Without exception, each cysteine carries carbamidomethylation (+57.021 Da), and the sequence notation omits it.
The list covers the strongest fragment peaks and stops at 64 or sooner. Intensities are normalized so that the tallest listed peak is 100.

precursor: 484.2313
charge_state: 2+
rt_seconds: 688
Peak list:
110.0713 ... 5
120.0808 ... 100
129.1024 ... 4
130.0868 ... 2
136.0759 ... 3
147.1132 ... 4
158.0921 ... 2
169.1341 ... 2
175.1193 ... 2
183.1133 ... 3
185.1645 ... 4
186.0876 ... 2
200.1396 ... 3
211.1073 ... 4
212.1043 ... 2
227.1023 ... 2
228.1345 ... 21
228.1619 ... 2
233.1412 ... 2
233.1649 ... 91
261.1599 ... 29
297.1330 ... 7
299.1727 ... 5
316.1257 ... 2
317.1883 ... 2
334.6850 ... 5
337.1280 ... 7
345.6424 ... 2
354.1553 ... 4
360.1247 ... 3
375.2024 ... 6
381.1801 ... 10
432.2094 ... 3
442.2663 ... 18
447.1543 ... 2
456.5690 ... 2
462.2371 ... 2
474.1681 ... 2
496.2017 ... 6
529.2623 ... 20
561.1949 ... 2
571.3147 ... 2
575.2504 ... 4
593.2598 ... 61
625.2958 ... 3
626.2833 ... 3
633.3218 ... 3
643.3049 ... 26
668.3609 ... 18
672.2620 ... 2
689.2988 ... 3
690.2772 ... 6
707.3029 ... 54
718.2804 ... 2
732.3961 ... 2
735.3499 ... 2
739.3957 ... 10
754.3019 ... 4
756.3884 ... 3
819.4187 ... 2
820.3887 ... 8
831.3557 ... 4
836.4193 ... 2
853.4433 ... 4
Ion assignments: [(147.11, "y1+"), (381.18, "y3+"), (496.20, "y4+"), (593.26, "y5+"), (297.13, "y5++"), (707.30, "y6+"), (354.16, "y6++"), (820.39, "y7+"), (261.16, "b2+"), (375.20, "b3+"), (129.10, "y1-H2O+"), (130.09, "y1-NH3+"), (432.21, "y4-CH4SO+"), (529.26, "y5-CH4SO+"), (575.25, "y5-H2O+"), (643.30, "y6-CH4SO+"), (689.30, "y6-H2O+"), (690.28, "y6-NH3+"), (345.64, "y6-NH3++"), (756.39, "y7-CH4SO+"), (233.16, "a2+"), (200.14, "int LN-CO"), (212.10, "int NP"), (228.13, "int LN"), (360.12, "int PDM(ox)"), (447.15, "int PDM(ox)S"), (474.17, "int NPDM(ox)"), (120.08, "immonium F")]
Leading candidate: FLNPDM(ox)SK (very high)
Chemical formula: C42H66N10O14S | Error: -0.0 ppm | Backbone bonds with an ion: 6 of 7 | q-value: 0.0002 | Measured neutral mass: 966.448 Da | Order not fixed by the main ion series: M6-S7

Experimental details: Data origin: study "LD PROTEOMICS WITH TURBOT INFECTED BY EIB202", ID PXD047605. The sample under study is from Scophthalmus maximus. Sample conditions: material: liver lipid droplets; time: 48 hours post-injection; treatment: PBS injection (control). Protein digestion was performed with trypsin. Fragment spectra were generated by HCD and measured on Q Exactive HF.